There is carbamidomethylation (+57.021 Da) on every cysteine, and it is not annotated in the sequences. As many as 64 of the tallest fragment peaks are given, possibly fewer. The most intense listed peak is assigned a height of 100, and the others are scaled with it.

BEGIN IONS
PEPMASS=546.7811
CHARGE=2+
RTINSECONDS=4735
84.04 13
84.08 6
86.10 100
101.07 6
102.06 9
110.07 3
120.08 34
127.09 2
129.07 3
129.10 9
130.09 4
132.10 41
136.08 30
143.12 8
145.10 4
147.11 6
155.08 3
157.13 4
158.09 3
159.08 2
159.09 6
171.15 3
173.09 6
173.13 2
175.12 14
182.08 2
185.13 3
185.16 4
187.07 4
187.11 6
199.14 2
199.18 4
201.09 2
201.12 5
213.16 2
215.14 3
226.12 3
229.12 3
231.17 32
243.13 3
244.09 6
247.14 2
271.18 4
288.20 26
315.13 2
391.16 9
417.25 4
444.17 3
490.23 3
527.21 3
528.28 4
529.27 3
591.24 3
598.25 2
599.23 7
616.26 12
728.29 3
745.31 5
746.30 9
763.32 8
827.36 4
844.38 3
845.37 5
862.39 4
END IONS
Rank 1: TAAENEFVVL (0.99)
Elemental formula: C49H77N11O17
Theoretical neutral mass: 1091.5499 Da
Precursor error: -2.1 ppm
Share of listed intensity explained: 63%
Peptide ends: one end was not made by the enzyme
Ions assigned: Imm-L/I 86.10 | y1 132.10 | Imm-F 120.08 | y2 231.17 | Imm-E-H2O 84.04 | b6 616.26 | Imm-E 102.06 | internal NEF 391.16 | b7-NH3 746.30 | b7 763.32 | b6-NH3 599.23 | b2 173.09 | internal EN 244.09 | b8-NH3 845.37 | b7-H2O 745.31 | a2 145.10 | b8 862.39 | b2-H2O 155.08 | b8-H2O 844.38 | b3-H2O 226.12 | internal NEFV 490.23 | internal AENE 444.17 | internal VV-CO 171.15 | internal FV 247.14 | internal AEN 315.13 | y2-H2O 213.16 | internal VV 199.14 | b6-H2O 598.25 | internal AE 201.09

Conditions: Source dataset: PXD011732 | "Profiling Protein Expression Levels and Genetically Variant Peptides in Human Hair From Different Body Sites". The sample was obtained from Homo sapiens. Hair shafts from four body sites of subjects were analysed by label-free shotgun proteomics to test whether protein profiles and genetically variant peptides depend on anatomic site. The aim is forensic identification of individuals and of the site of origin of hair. The sample was digested using trypsin. Acquisition details: instrument Q Exactive, fragmentation HCD.